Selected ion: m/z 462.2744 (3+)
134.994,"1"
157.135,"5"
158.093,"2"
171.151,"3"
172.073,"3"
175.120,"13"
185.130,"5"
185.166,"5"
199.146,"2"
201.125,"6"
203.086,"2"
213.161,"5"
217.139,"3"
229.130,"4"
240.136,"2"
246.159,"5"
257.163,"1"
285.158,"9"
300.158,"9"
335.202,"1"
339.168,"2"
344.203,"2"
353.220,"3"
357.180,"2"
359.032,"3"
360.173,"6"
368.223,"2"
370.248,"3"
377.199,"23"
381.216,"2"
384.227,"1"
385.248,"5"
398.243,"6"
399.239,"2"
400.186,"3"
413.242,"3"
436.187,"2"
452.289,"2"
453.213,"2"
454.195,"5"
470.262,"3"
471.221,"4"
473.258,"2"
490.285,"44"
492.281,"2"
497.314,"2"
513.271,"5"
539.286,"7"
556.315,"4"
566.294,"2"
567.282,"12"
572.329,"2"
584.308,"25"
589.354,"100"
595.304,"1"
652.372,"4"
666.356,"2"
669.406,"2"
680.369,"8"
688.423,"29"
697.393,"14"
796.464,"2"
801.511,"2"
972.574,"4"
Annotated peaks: 157.14 a(2); 158.09 y(1)-NH3; 171.15 int VV-CO; 172.07 int GN; 175.12 y(1); 185.13 b(2); 185.17 int IV-CO; 199.15 int VV; 203.09 int MA; 213.16 int IV; 229.13 y(2)-NH3; 246.16 y(2); 285.16 int IGN; 300.16 b(3); 344.20 int VLM; 357.18 int ADIG; 360.17 y(3)-NH3; 377.20 y(3); 384.23 int GNIV; 385.25 a(4); 398.24 int IGNI; 400.19 int DIGN; 413.24 b(4); 470.26 b(5); 473.26 y(4)-NH3; 490.29 y(4); 556.32 a(6); 566.29 b(6)-H2O; 567.28 b(6)-NH3; 572.33 y(5)-NH3; 584.31 b(6); 589.35 y(5); 680.37 b(7)-NH3; 688.42 y(6); 697.39 b(7); 796.46 b(8); 801.51 y(7); 972.57 y(9)
Peptide: IADIGNIVVLMAR
Posterior probability: 99%
Alternative assignments: none
Precursor mass error: +7.6 ppm; Bonds covered: 11 of 12; Residues the ladder does not order: I1-A2

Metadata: The sample is from Homo sapiens. Peptides were fragmented with HCD.